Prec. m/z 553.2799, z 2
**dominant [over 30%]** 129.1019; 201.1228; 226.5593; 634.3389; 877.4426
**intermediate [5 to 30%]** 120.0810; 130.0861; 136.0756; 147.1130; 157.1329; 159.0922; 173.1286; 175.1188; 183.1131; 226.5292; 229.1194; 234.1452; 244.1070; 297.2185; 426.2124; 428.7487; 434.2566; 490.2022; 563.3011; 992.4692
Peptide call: LDGWAETVSK
Estimated confidence: 0.99
Mods: none
Formula: C49H76N12O17
Monoisotopic mass: 1104.5451 Da
Explained intensity: 55%
Backbone bonds with an ion: 7 of 9
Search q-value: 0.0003
Ion assignments: 129.10 (y1-H2O), 130.09 (y1-NH3), 147.11 (y1), 159.09 (W immonium), 201.12 (a2), 229.12 (b2), 234.15 (y2), 244.11 (int(GW)), 434.26 (y4), 563.30 (y5), 634.34 (y6), 877.44 (y8), 992.47 (y9)

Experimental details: Material from Fomitopsis pinicola was analysed. Proteolytic enzyme: trypsin. Spectra from Orbitrap Exploris 480.